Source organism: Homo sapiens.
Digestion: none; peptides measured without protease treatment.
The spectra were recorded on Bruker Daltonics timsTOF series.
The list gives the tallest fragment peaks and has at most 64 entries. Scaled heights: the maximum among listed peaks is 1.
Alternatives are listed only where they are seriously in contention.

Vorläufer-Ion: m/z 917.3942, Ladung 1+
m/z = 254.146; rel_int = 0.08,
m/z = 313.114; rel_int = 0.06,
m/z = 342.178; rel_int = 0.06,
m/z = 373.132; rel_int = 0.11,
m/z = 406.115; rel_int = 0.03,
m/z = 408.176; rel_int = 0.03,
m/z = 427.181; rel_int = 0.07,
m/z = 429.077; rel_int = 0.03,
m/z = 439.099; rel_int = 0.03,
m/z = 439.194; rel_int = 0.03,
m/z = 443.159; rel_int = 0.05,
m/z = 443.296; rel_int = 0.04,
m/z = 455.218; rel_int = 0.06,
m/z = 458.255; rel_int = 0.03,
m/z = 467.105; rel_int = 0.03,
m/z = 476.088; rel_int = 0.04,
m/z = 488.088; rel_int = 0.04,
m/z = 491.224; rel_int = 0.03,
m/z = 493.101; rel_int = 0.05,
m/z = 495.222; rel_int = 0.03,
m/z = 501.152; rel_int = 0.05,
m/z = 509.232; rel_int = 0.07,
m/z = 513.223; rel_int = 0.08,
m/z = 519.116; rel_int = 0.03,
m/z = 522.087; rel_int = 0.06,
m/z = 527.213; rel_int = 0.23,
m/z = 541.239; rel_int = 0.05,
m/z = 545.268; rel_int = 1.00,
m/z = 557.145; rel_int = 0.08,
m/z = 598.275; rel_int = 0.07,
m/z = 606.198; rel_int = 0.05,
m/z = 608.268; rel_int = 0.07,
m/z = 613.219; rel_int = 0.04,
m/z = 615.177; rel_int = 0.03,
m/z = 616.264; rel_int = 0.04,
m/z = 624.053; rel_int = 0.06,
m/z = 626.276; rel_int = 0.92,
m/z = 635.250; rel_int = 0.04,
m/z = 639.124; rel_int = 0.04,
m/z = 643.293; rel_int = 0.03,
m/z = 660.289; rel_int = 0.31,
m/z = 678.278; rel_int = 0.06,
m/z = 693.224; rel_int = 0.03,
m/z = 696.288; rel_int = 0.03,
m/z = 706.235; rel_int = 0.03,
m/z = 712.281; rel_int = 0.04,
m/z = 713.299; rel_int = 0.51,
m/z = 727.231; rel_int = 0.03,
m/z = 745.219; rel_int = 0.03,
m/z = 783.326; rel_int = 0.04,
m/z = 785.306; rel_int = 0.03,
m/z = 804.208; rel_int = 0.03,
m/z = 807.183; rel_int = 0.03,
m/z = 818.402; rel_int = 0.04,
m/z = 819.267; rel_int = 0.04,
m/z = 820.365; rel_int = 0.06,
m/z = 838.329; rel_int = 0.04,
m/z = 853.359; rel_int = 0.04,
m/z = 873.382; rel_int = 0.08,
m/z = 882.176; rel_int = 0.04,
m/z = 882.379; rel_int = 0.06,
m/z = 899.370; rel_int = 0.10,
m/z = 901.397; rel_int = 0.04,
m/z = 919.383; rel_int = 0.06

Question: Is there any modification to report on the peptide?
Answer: None.

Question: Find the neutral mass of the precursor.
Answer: 916.387 Da, obtained as 1 × (m/z − 1.00728).

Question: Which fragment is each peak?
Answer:
- 545.268: y5
- 660.289: y6 +D
- 373.132: b4
- 527.213: b6 +PG
- 626.276: b7 +V
- 713.299: b8 +S
- 608.268: b7-H2O
- 598.275: a7
- 899.370: precursor-H2O
- 254.146: internal PGV

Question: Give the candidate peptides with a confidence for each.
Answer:
1. AEGDPGVSW, 0.99

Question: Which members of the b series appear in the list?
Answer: b4, b6, b7 and b8.

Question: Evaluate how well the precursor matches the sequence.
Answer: The calculated m/z equals 917.3999; accordingly, the error equals -6.3 ppm.